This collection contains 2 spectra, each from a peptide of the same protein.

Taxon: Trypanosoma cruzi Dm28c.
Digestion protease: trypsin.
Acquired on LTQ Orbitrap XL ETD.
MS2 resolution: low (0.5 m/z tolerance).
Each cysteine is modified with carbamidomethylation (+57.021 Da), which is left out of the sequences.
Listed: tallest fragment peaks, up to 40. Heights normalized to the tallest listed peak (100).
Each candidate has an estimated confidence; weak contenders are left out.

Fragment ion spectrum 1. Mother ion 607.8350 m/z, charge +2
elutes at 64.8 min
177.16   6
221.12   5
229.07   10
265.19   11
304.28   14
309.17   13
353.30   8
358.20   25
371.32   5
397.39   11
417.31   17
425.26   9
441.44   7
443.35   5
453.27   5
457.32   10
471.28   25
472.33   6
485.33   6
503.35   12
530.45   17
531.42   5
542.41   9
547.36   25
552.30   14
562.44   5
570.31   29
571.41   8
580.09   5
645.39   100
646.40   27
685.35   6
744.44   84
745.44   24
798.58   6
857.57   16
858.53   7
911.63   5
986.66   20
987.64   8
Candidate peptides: {"LDELVDLLER": "very strong"}
Labelled peaks: 304.28 y2; 417.31 y3; 530.45 y4; 645.39 y5; 744.44 y6; 857.57 y7; 986.66 y8; 229.07 b2; 358.20 b3; 471.28 b4; 570.31 b5; 685.35 b6; 798.58 b7; 911.63 b8; 453.27 b4-18; 552.30 b5-18; 443.35 a4; 542.41 y9-18^2 or a5; 472.33 b4 isotope; 531.42 y4 isotope; 571.41 b5 isotope; 646.40 y5 isotope; 745.44 y6 isotope; 858.53 y7 isotope; 987.64 y8 isotope

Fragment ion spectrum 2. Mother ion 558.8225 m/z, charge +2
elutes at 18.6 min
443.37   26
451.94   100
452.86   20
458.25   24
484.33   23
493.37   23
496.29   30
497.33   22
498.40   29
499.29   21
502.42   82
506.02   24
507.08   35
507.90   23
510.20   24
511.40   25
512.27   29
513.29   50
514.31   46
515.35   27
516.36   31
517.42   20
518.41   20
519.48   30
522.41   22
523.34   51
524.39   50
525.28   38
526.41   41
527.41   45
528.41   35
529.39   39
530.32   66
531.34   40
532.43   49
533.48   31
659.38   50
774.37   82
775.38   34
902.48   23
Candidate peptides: {"LTKDEQVKR": "very strong"}
Labelled peaks: 530.32 y4; 659.38 y5; 774.37 y6; 902.48 y7; 451.94 y7^2; 502.42 y8^2; 458.25 b4; 775.38 y6 isotope

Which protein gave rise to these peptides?
Uncharacterized protein (TCDM_07495, V5DAE9).

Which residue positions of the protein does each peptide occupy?
LTKDEQVKR (34-42), LDELVDLLER (226-235).

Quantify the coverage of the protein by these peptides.
Coverage: 19 of 370 residues, 5%.